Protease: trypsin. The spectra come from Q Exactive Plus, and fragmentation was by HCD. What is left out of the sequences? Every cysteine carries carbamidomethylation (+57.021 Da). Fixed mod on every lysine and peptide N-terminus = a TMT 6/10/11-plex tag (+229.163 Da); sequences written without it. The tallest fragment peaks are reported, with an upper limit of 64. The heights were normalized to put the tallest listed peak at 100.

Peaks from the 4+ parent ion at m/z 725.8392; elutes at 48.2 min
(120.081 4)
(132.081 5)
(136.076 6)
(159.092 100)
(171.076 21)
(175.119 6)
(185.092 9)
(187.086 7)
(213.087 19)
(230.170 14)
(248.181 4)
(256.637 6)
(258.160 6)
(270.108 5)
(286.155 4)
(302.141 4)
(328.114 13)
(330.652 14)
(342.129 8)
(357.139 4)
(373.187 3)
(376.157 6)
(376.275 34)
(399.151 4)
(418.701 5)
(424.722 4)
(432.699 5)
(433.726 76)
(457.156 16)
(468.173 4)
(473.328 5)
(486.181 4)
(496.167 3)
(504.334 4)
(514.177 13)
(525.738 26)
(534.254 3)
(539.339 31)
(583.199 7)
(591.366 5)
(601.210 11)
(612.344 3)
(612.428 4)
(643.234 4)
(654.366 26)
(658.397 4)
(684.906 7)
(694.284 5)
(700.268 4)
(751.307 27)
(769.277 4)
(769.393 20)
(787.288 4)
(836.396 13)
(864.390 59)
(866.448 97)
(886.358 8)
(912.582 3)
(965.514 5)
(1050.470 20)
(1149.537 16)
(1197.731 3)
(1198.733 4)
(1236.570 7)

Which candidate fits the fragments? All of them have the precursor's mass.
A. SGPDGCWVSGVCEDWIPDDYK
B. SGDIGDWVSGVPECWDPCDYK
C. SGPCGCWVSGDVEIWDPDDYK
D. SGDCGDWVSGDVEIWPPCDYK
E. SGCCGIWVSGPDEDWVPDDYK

Option: E; peptide: SGCCGIWVSGPDEDWVPDDYK.

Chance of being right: 0.99
Ions assigned: 376.275 is y1, 539.339 is y2, 654.366 is y3, 769.393 is y4, 866.448 is y5, 433.726 is y5++, 965.514 is y6, 534.254 is b3, 694.284 is b4, 751.307 is b5, 864.390 is b6, 1050.470 is b7, 1149.537 is b8, 1236.570 is b9, 424.722 is y5-H2O++, 836.396 is a6, 185.092 is int PD-CO, 213.087 is int PD, 258.160 is int WV-CO, 270.108 is int GPD, 286.155 is int WV, 328.114 is int PDD, 342.129 is int PDE, 357.139 is int SGPD, 373.187 is int WVS, 399.151 is int GPDE, 457.156 is int PDED, 643.234 is int PDEDW, 136.076 is immonium Y, 159.092 is immonium W, 230.170 is whole tag